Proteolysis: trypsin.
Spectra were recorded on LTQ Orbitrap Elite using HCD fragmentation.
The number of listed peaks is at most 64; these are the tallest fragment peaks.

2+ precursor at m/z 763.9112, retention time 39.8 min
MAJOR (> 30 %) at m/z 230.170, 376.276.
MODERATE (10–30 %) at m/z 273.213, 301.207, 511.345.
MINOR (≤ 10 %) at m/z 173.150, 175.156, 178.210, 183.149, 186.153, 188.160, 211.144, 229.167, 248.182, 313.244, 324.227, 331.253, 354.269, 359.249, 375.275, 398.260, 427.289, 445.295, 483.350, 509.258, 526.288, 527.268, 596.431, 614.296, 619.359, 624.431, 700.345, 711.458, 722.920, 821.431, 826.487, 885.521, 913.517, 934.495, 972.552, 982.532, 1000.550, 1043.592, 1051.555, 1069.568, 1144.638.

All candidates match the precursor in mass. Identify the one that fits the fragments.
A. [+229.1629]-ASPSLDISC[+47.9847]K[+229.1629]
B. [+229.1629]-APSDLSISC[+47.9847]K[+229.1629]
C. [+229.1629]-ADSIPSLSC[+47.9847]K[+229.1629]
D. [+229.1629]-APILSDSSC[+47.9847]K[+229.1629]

It is D, [+229.1629]-APILSDSSC[+47.9847]K[+229.1629]. Matching b and y ions: 6 for A, 7 for B, 6 for C and 11 for D.

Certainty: high
Fragment ions: 183.149 PI-28 internal, 211.144 PI internal, 230.170 tag ion, 273.213 a1, 301.207 b1, 324.227 PIL internal, 359.249 y1-17, 376.276 y1, 398.260 b2, 483.350 a3, 509.258 y2-18, 511.345 b3, 526.288 PILSD internal, 527.268 y2, 596.431 a4, 614.296 y3, 624.431 b4, 711.458 b5, 826.487 b6, 885.521 a7, 913.517 b7, 972.552 a8, 982.532 b8-18, 1000.550 b8